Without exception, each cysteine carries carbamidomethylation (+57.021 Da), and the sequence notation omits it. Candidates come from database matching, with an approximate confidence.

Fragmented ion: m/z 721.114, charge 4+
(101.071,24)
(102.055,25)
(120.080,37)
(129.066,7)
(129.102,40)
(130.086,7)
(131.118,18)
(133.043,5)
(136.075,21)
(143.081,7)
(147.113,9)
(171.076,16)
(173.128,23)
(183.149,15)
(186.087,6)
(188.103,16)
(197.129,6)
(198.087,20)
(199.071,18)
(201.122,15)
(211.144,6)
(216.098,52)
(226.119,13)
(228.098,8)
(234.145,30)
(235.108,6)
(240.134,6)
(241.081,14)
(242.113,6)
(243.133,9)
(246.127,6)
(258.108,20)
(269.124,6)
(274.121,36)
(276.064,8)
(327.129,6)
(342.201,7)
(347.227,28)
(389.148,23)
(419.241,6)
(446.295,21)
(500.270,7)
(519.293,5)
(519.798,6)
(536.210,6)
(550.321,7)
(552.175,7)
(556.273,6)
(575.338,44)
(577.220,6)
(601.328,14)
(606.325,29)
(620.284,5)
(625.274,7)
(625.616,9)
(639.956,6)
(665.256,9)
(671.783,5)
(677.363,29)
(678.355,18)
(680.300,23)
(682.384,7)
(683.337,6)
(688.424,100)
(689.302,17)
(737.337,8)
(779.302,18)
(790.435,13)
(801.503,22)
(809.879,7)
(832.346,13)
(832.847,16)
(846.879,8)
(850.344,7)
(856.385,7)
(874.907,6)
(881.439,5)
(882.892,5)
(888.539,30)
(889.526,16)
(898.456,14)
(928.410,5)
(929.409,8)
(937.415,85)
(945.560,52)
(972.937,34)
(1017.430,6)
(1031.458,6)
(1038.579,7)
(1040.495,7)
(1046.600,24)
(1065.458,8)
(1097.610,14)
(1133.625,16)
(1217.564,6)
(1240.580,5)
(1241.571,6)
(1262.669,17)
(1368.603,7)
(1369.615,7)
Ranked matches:
1. ICDFENASKPQSIQESTGSIIEVLSK with an M+1 precursor: fairly high, 90%
Modifications: only the fixed ones
Bond coverage: 20 of 25
From protein: Peroxisomal multifunctional enzyme type 2 (HSD17B4, P51659)
Residues: 276-301
Fragment matches: 147.113: y1, 234.145: y2, 347.227: y3, 446.295: y4, 575.338: y5, 688.424: y6, 801.503: y7, 888.539: y8, 945.560: y9, 1046.600: y10, 1133.625: y11, 1262.669: y12, 274.121: b2, 389.148: b3, 536.210: b4, 665.256: b5, 779.302: b6, 850.344: b7, 1065.458: b9, 689.302: b12(2+), 809.879: b14(2+), 129.102: y1-H2O, 130.086: y1-NH3, 680.300: b12-H2O(2+), 737.337: b13-NH3(2+), 1031.458: b19-H2O(2+), 246.127: a2, 173.128: int. SI-CO, 186.087: int. NA, 188.103: int. QS-CO, 198.087: int. QS-H2O, 201.122: int. SI, 216.098: int. QS, 226.119: int. PQ, 243.133: int. IE, 258.108: int. QE, 276.064: int. CD, 342.201: int. IEV, 552.175: int. CDFE, 683.337: int. PQSIQE, 101.071: immonium Q, 102.055: immonium E, 120.080: immonium F, 133.043: immonium C(cam)

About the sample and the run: Biological source: Homo sapiens. The sample: fraction: 01. The peptides come from proteins digested with trypsin. For these spectra the fragmentation method was HCD.